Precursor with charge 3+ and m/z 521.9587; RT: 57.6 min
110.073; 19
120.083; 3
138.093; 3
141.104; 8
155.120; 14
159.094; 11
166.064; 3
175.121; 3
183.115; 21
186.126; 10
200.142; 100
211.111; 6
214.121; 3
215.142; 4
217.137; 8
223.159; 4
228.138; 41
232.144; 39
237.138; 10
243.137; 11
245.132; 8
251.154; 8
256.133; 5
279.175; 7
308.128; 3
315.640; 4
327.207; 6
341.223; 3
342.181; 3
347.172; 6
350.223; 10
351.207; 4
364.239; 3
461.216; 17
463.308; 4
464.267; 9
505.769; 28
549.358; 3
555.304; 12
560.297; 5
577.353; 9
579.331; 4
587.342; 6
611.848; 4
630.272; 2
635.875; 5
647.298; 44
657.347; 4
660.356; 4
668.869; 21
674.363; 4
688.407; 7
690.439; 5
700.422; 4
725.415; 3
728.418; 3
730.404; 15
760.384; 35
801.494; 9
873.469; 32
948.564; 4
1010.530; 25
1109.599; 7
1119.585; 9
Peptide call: NLNIVHLIWNDGR
Confidence in the match: confident, 99%
Modified residues: none; Mass error: +14.4 ppm; Intensity explained: 71%; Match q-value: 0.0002; Neutral mass: 1562.854 Da; Order taken from the database: none
Fragment matches:
* 110.073 = imm H
* 159.094 = imm W
* 175.121 = y1
* 200.142 = a2
* 211.111 = b2-NH3
* 223.159 = internal HL-CO
* 228.138 = b2
* 232.144 = y2
* 237.138 = internal VH
* 251.154 = internal HL
* 315.640 = y5-NH3++
* 327.207 = internal NIV
* 341.223 = internal LNI
* 342.181 = b3
* 347.172 = y3
* 350.223 = internal IVH
* 364.239 = internal HLI
* 461.216 = y4
* 463.308 = internal IVHL
* 464.267 = internal NIVH
* 505.769 = y8++
* 555.304 = y9++
* 611.848 = y10++
* 630.272 = y5-NH3
* 647.298 = y5
* 660.356 = y11-NH3++
* 668.869 = y11++
* 725.415 = y12++
* 760.384 = y6
* 873.469 = y7
* 1010.530 = y8
* 1109.599 = y9

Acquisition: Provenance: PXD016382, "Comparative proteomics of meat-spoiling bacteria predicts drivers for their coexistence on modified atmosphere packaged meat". Recorded for this sample: material: bacterial cells; medium: meat simulation medium; time: exponential growth phase. The digest was prepared with trypsin. The spectra come from Q Exactive HF-X, and fragmentation was by HCD.